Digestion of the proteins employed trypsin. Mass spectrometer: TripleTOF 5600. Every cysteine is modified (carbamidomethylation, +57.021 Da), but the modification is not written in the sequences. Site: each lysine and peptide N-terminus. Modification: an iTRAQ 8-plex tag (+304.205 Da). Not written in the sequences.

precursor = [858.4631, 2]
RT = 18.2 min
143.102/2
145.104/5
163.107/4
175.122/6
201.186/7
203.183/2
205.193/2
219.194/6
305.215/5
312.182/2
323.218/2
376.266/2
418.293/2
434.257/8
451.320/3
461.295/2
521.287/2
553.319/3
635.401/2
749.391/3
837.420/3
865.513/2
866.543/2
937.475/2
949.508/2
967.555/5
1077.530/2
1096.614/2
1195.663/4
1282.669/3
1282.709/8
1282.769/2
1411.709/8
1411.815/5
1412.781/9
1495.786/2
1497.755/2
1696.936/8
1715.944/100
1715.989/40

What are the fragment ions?
y1 +R	175.12
y2 +H	312.18
y4 +LQ	553.32
y7 +SLL	866.54
y8 +T	967.56
y9 +E	1096.61
y10 +V	1195.66
y11 +S	1282.71
b1 +E	434.26
b2 +S	521.29
b4 +VE	749.39
b6 +TS	937.48
precursor	1715.94
cleaved tag	305.22

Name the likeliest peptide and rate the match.
ESVETSLLLQHR
Certainty: 0.99

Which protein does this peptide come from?
diphosphomevalonate decarboxylase (Ahy_B09g099766, A0A444XUN0), residues 224 to 235; it is shared, with other genes numbering 2.

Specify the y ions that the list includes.
y1, y2, y4, y7, y8, y9, y10 and y11.

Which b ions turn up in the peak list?
b1, b2, b4 and b6.